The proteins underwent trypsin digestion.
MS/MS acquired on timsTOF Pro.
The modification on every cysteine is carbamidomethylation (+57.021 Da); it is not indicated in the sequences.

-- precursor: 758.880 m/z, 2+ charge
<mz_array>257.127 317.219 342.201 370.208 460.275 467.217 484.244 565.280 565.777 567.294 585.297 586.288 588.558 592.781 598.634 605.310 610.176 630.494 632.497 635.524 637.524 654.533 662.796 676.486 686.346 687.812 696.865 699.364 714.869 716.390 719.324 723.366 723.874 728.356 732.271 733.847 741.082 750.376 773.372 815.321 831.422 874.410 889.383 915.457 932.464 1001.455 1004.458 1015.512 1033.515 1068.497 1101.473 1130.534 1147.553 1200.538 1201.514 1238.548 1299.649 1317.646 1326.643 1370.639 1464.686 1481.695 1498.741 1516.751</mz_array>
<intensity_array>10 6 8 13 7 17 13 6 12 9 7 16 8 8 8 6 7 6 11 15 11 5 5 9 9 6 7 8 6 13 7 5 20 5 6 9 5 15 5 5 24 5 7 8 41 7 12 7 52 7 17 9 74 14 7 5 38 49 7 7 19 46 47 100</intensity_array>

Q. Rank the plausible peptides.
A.
- AQGLNTTDDNAVAVK (0.99)

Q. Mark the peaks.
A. 257.127 -> b3 | 317.219 -> y3 | 370.208 -> b4 | 467.217 -> b5-NH3 | 484.244 -> b5 | 565.280 -> y11-H2O 2+ | 565.777 -> y11-NH3 2+ | 567.294 -> b6-H2O | 585.297 -> b6 | 686.346 -> b7 | 699.364 -> y7-NH3 | 716.390 -> y7 | 723.366 -> y14 2+ | 750.376 -> precursor-NH3 2+ | 831.422 -> y8 | 915.457 -> y9-NH3 | 932.464 -> y9 | 1015.512 -> y10-H2O | 1033.515 -> y10 | 1101.473 -> b11 | 1130.534 -> y11-NH3 | 1147.553 -> y11 | 1200.538 -> b12 | 1299.649 -> y13-H2O | 1317.646 -> y13 | 1370.639 -> b14 | 1516.751 -> precursor

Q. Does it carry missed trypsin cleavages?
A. Zero missed sites.